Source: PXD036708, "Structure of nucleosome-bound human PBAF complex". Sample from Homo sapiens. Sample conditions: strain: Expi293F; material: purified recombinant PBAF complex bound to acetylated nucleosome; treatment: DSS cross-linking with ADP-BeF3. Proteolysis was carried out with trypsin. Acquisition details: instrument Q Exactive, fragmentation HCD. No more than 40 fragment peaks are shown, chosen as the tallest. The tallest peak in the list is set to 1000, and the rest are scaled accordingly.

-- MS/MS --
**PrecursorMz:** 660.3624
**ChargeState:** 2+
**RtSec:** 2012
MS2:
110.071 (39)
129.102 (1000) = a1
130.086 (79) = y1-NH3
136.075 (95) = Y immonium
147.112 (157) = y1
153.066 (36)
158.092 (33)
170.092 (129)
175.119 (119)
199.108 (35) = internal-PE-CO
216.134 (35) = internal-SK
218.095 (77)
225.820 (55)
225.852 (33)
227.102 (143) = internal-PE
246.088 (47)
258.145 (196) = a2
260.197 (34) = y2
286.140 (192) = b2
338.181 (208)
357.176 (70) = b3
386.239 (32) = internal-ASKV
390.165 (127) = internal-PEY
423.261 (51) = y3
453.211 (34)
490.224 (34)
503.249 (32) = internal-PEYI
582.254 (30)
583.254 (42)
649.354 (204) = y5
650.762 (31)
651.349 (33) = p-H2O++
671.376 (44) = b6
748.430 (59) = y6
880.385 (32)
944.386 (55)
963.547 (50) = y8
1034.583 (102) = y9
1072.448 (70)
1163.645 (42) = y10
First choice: [+57.0215]-VEASKVPEYIK, probability 85%
Modified residues: carbamidomethylation on the N-terminus
Protein's organism: Homo sapiens
Measured neutral mass: 1318.710 Da
Residues whose order the peaks leave open: S4-K5, P7-E8